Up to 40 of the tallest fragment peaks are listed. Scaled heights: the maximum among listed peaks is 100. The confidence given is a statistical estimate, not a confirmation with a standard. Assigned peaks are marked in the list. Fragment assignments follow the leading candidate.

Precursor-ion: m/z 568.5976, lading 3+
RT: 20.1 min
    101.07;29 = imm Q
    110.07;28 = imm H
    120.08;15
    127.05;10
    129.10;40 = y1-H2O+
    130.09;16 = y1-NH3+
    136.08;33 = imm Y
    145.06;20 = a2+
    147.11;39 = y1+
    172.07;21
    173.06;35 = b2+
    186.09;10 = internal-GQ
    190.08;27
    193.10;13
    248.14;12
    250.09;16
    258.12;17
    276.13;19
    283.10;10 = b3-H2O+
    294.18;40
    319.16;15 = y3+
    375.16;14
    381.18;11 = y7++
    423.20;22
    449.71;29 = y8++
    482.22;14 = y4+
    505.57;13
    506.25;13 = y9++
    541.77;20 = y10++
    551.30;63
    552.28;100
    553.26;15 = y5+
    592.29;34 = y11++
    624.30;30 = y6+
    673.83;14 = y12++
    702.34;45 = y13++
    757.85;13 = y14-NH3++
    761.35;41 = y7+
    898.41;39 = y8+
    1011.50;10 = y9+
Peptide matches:
  DGQGYTAIHHAAYGDK - almost certain
Modifications: none
Formula: C74H106N22O25
Calculated monoisotopic mass: 1702.7699 Da
Error: +0.6 ppm
Bond coverage: 13 of 15
Source protein: RING-type E3 ubiquitin transferase (LOC116300724, A0A6P8IFH1)
Measured neutral mass: 1702.771 Da

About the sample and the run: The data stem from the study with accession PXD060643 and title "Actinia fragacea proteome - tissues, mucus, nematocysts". The sample was taken from Actinia fragacea. The proteins were cleaved with trypsin. Data acquired on Q Exactive HF.